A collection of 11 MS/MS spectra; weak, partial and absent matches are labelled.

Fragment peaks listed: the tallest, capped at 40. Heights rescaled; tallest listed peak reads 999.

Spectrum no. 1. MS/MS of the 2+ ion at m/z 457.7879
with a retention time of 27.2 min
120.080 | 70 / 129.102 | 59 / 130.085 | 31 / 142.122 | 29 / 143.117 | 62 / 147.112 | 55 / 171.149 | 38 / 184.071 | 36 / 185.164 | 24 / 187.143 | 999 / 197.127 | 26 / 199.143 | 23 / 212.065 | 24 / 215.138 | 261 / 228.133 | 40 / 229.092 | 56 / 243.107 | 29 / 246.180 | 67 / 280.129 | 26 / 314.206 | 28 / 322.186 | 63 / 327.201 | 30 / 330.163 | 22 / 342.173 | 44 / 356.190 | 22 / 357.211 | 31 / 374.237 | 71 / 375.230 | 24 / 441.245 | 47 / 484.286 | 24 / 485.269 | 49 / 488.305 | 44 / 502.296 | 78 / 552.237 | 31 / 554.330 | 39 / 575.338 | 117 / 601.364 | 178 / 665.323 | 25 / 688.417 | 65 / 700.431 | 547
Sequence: TIVVQNLK, probable
Elemental formula: C41H75N11O12; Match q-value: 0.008
Annotated peaks: y1 +K = 147.112; y3 +NL = 374.237; y4 +Q = 502.296; y5 +V = 601.364; y6 +V = 700.431; b2 +TI = 215.138; b3 +V = 314.206; y1-H2O = 129.102; y1-NH3 = 130.085; y3-NH3 = 357.211; y4-H2O = 484.286; y4-NH3 = 485.269; b2-H2O = 197.127; a2 = 187.143; int(VV-CO) = 171.149; int(VV) = 199.143; int(VQ) = 228.133; int(QN) = 243.107; int(VVQ) = 327.201; int(VQN) = 342.173; int(QNL) = 356.190; int(VVQN) = 441.245

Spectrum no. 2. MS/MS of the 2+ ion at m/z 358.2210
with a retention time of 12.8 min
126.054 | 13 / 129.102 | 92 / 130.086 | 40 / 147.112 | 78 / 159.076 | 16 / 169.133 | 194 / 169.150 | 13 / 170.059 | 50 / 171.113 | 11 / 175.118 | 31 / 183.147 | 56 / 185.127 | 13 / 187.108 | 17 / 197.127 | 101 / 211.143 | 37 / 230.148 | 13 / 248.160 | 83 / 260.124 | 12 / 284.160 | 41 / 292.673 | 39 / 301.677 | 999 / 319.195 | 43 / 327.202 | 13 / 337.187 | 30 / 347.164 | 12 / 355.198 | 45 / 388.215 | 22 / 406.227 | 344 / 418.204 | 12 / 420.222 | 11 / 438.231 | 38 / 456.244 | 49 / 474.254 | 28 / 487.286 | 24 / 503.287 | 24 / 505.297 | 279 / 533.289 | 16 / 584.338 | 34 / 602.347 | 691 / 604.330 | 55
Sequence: IPVSATK, confident
Elemental formula: C32H58N8O10; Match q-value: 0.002
Annotated peaks: y1 +K = 147.112; y2 +T = 248.160; y3 +A = 319.195; y4 +S = 406.227; y5 +V = 505.297; y6 +P = 602.347; y6 2+ = 301.677; b2 +IP = 211.143; y1-H2O = 129.102; y1-NH3 = 130.086; y2-H2O = 230.148; y4-H2O = 388.215; y5-H2O = 487.286; y6-H2O = 584.338; y6-H2O 2+ = 292.673; a2 = 183.147; int(SA) = 159.076; int(PV-CO) = 169.133; int(VS) = 187.108; int(PV) = 197.127; int(SAT) = 260.124; int(PVS) = 284.160; int(PVSA) = 355.198; int(PVSAT) = 456.244

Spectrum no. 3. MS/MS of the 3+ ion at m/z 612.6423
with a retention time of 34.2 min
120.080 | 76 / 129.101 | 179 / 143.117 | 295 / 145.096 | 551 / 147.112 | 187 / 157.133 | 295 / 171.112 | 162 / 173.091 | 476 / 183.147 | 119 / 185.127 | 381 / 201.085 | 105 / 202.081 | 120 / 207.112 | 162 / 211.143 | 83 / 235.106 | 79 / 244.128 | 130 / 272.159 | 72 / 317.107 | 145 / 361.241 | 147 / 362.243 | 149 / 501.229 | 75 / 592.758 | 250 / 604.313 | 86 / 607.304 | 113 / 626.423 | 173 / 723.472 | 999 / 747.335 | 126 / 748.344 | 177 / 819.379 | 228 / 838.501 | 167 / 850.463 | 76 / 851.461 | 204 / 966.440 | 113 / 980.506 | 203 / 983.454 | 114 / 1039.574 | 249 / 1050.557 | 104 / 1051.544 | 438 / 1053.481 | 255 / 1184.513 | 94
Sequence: GAPIVTLPEEEETAHSR, unlikely or LGEELSLDEKMIEMAK, unlikely
Different peptides fit this precursor.
Annotated peaks (first sequence): y10 = 1184.513; y10 2+ = 592.758

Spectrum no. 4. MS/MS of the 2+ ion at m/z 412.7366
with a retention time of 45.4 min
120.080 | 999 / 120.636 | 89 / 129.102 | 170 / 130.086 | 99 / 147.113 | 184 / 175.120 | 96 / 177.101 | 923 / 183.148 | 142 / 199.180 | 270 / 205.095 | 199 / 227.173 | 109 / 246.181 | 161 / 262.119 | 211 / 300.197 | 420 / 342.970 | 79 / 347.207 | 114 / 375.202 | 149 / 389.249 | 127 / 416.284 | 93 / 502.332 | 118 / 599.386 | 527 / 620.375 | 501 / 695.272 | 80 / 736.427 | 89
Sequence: GFGGIFVK, possible
Annotated peaks: y1 +K = 147.113; y2 +V = 246.181; y6 = 620.375; b2 +GF = 205.095; b3 +G = 262.119; y1-H2O = 129.102; y1-NH3 = 130.086; a2 = 177.101; int(FGGI) = 375.202; immonium F = 120.080

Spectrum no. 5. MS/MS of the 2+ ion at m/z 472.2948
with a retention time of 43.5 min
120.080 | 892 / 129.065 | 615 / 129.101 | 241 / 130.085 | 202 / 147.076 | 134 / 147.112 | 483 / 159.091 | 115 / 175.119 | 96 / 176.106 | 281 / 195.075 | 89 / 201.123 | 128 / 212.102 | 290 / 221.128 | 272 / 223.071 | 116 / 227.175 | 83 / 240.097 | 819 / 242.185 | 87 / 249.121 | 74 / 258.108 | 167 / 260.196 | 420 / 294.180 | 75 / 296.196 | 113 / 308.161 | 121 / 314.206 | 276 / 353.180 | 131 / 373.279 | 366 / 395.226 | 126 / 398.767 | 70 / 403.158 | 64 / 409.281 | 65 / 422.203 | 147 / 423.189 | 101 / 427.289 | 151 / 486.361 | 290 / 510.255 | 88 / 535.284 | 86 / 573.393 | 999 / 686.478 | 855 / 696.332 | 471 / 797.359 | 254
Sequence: EQLSLLLK, confident
Elemental formula: C43H78N10O13; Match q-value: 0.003
Annotated peaks: y1 +K = 147.112; y2 +L = 260.196; y3 +L = 373.279; y4 +L = 486.361; y5 +S = 573.393; y6 +L = 686.478; b2 +EQ = 258.108; y1-H2O = 129.101; y1-NH3 = 130.085; y2-H2O = 242.185; y7-H2O 2+ = 398.767; b2-H2O = 240.097; b3-H2O = 353.180; int(LS) = 201.123; int(LL) = 227.175; int(LSL-H2O) = 296.196; int(LSL) = 314.206; int(LSLL) = 427.289

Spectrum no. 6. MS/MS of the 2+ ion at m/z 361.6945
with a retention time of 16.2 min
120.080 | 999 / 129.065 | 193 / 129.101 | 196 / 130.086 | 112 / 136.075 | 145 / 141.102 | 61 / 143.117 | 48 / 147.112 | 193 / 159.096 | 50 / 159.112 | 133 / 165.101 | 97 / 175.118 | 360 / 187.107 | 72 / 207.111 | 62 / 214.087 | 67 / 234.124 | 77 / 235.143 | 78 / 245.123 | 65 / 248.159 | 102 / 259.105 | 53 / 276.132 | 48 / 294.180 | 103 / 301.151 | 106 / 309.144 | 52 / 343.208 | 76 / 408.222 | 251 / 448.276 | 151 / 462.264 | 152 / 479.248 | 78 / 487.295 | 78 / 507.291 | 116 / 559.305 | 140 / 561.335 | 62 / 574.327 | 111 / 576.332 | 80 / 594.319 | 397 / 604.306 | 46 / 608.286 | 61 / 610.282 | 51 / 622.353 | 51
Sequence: GASVNFK, probable
Elemental formula: C32H51N9O10; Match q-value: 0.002
Annotated peaks: y1 +K = 147.112; y2 +F = 294.180; y3 +N = 408.222; y4 +V = 507.291; y5 +S = 594.319; b2 +GA = 129.065; y1-H2O = 129.101; y1-NH3 = 130.086; int(SV-CO) = 159.112; int(SV) = 187.107; int(SVN) = 301.151; immonium F = 120.080

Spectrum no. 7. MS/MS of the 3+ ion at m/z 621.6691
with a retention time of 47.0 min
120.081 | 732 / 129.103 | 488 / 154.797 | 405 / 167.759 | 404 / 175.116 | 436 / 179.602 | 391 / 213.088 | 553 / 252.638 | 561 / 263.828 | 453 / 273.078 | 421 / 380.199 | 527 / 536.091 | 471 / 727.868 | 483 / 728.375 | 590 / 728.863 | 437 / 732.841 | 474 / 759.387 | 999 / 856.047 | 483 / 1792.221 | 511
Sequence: no confident match

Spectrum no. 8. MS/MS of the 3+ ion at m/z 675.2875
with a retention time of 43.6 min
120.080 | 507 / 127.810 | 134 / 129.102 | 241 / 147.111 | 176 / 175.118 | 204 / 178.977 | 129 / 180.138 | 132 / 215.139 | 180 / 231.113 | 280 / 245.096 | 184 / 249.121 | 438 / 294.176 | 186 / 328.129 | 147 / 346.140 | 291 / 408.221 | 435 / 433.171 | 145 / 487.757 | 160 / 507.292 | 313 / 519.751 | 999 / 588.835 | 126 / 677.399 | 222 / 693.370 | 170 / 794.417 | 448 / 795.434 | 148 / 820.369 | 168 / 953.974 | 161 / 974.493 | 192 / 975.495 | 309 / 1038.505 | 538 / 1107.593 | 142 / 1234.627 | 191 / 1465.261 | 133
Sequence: EFSSSSC(+57.02)SNPM(+15.99)TWVGGFK, probable
Elemental formula: C87H126N22O30S2; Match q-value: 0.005
Annotated peaks: y1 +K = 147.111; y2 +F = 294.176; y4 +GG = 408.221; y5 +V = 507.292; y6 +W = 693.370; y7 +T = 794.417; y9 +PM(+15.99) = 1038.505; y9 2+ = 519.751; y1-H2O = 129.102; y9-CH4SO 2+ = 487.757; b3-H2O = 346.140; b4-H2O = 433.171; a2 = 249.121; int(PM(+15.99)) = 245.096; immonium F = 120.080

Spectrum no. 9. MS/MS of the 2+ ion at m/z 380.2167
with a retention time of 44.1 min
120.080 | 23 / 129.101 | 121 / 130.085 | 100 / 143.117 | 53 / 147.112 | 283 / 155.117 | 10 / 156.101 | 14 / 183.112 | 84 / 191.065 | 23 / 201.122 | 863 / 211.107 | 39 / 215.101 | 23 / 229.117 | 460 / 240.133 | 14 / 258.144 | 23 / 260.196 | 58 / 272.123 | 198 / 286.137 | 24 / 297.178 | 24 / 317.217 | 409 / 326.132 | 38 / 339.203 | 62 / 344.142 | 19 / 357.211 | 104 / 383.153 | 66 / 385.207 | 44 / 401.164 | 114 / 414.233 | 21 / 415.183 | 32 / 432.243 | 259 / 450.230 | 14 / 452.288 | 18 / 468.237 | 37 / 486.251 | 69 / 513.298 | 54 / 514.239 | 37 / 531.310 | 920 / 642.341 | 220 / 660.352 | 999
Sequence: none found

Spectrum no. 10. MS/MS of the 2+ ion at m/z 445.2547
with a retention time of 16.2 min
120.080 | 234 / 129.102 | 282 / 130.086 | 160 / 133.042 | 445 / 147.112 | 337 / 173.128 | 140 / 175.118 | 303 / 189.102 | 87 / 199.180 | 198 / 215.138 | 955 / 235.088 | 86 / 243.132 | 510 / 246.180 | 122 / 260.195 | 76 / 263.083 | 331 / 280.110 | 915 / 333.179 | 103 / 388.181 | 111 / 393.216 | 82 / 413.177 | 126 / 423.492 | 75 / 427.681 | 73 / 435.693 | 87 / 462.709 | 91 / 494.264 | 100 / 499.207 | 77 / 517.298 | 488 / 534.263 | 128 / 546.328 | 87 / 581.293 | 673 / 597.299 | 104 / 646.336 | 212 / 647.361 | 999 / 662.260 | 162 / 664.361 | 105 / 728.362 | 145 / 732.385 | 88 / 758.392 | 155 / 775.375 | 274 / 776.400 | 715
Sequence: IETTNALK, probable
Elemental formula: C38H68N10O14; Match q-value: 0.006
Annotated peaks: y1 +K = 147.112; y2 +L = 260.195; y5 +TNA = 546.328; y6 +T = 647.361; y7 +E = 776.400; b2 +IE = 243.132; y1-H2O = 129.102; y1-NH3 = 130.086; y7-H2O = 758.392; a2 = 215.138; int(TTNA) = 388.181

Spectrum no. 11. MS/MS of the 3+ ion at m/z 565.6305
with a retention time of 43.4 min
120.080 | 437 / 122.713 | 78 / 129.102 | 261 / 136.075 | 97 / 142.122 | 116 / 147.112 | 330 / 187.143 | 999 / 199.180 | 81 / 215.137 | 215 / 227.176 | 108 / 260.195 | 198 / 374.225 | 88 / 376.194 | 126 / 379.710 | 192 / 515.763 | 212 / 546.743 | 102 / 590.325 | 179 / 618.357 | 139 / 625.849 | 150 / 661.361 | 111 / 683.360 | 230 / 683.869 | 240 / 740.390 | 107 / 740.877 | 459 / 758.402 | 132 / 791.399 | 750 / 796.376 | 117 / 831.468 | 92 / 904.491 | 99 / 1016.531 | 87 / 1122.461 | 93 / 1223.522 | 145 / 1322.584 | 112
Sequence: no reliable match

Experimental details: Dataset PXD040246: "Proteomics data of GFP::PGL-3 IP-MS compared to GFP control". The sample was prepared from Caenorhabditis elegans. Sample conditions: material: embryos; treatment: heat stress (26 °C); extract: GFP-Trap immunoprecipitation. Digested with trypsin. Fragmentation: HCD; instrument: Orbitrap Exploris 480.